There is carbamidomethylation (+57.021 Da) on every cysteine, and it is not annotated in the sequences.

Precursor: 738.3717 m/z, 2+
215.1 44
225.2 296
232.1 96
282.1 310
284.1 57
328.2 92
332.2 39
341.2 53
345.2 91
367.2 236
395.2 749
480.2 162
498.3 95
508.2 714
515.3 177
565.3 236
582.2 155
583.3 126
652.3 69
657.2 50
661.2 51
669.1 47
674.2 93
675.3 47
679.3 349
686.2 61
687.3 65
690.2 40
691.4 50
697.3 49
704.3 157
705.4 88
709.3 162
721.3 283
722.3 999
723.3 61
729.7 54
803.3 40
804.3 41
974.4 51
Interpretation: DTNGDGILDKDGKK 0.90
Chemical formula: C60H102N18O25
Error: +1.7 ppm
Backbone bonds with an ion: 4 of 13
Organism: Bacillus subtilis
Measured neutral mass: 1474.729 Da
Order not shown by the fragments: D1-I7, D9-K10, G12-K14
Assigned peaks: 515.3: b10++; 803.3: y7; 690.2: y6; 332.2: y3

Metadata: Derived from Bacillus subtilis subsp. subtilis NCIB 3610 = ATCC 6051 = DSM 10. Sample conditions: strain: NCIB 3610; material: pellicle biofilm cells; time: 28 h. The protein sample was treated with trypsin for digestion. Fragmentation used: HCD. Fragment tolerance: 0.5 m/z.